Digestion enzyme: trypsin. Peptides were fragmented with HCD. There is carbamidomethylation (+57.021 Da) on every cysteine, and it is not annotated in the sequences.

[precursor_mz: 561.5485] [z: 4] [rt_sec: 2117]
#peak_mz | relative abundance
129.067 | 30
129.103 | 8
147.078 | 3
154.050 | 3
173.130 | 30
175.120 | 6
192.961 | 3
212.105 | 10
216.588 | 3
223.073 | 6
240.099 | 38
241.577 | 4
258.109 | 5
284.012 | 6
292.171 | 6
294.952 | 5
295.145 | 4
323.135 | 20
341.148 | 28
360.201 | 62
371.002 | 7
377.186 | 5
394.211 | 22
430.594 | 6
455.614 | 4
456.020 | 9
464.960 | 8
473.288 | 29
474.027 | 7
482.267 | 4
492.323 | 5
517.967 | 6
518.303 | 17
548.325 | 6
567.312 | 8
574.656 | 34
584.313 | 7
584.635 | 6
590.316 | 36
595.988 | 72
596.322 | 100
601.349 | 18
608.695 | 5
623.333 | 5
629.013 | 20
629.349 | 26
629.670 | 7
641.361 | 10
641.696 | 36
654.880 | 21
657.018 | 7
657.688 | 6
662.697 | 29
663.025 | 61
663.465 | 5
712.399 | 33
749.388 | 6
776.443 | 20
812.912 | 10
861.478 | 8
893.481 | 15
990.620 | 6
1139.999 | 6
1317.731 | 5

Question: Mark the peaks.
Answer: 175.120 is y1 +R | 360.201 is y3 +GQ | 473.288 is y4 +L | 601.349 is y5 +Q | 548.325 is y9++ | 654.880 is y11++ +NV | 712.399 is y12++ +D | 776.443 is y13++ +K | 517.967 is y13+++ | 893.481 is y15++ +SM[Oxidation] | 595.988 is y15+++ | 629.013 is y16+++ +V | 662.697 is y17+++ +T | 258.109 is b2 +EQ | 584.313 is y5-NH3 | 861.478 is y15-CH4SO++ | 240.099 is b2-H2O | 341.148 is b3-H2O | 749.388 is b13-NH3++ | 812.912 is b14-H2O++ | 596.322 is y15+++ iso1 | 629.349 is y16+++ iso1 | 663.025 is y17+++ iso1

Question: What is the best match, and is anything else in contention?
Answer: EQTVSM[Oxidation]KDNVRPLQQLGQR, probability 0.99

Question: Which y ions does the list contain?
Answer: y1, y3, y4, y5, y9, y11, y12, y13, y15, y16 and y17.

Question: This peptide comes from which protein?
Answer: Carbonic anhydrase 4 (CA4, P22748), residues 261 to 279.